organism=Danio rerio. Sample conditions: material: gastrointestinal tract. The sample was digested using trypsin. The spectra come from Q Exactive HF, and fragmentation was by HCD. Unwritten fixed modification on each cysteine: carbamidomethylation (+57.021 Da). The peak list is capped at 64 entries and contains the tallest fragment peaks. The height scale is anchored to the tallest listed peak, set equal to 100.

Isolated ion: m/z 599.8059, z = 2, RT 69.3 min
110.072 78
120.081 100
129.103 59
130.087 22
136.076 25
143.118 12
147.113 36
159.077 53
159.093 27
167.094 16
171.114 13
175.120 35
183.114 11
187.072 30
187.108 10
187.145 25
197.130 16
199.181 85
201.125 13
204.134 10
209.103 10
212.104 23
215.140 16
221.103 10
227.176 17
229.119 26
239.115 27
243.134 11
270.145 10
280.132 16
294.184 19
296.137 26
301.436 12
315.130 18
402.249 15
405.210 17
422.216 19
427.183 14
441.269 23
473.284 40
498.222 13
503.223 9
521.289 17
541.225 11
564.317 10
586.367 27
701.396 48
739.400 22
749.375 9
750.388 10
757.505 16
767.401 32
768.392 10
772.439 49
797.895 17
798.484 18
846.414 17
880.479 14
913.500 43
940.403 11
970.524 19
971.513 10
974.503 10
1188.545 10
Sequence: (pyro)-QSVEADIANLR
Chance of being right: 99%
Monoisotopic mass: 1197.5990 Da; Error: -1.4 ppm; Bonds covered: 6 of 10; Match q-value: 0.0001; Source protein: Keratin 94 (krt94, Q05AL9); Residues: 193-203; Organism: Danio rerio; Measured neutral mass: 1197.597 Da
Ions assigned: 772.439 [y7]; 701.396 [y6]; 473.284 [y4]; 175.120 [y1]; 586.367 [y5]; 280.132 [b3-H2O]; 402.249 [y3]; 427.183 [b4]; 498.222 [b5]; 270.145 [a3]